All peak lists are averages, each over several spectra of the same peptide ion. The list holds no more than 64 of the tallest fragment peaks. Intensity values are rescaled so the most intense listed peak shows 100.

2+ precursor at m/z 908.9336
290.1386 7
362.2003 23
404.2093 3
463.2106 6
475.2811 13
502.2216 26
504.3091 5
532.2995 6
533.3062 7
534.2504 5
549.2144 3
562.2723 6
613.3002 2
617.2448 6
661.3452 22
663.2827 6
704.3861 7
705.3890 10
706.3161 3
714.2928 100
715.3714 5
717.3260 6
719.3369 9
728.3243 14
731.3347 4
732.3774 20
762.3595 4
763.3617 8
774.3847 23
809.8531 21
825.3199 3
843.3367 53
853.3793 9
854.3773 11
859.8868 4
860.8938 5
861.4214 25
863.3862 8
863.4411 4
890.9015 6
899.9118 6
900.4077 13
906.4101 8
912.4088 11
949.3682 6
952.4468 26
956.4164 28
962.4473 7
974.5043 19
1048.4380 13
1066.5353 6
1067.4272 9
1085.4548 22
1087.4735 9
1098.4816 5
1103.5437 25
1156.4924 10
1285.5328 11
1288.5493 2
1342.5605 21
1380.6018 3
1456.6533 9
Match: VVYLGEAELEPDPDDR - confident
Modified residues: none
Molecular formula: C79H121N19O30
Theoretical neutral mass: 1815.8527 Da
Cleavages seen: 12 of 15
Residues the ladder does not order: P13-D14, D15-R16
Annotation:
290.1386,y2
362.2003,b3
463.2106,internal-YLGE
475.2811,b4
502.2216,y4
504.3091,a5
532.2995,b5
617.2448,y5
661.3452,b6
704.3861,a7
714.2928,y6
728.3243,y13²⁺
732.3774,b7
809.8531,y14²⁺
825.3199,y7-H2O
843.3367,y7
861.4214,b8
899.9118,precursor-H2O²⁺
900.4077,precursor-NH3²⁺
956.4164,y8
974.5043,b9
1085.4548,y9
1103.5437,b10
1156.4924,y10
1285.5328,y11
1342.5605,y12

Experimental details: Organism(s): Zea mays. Fragmentation: CID.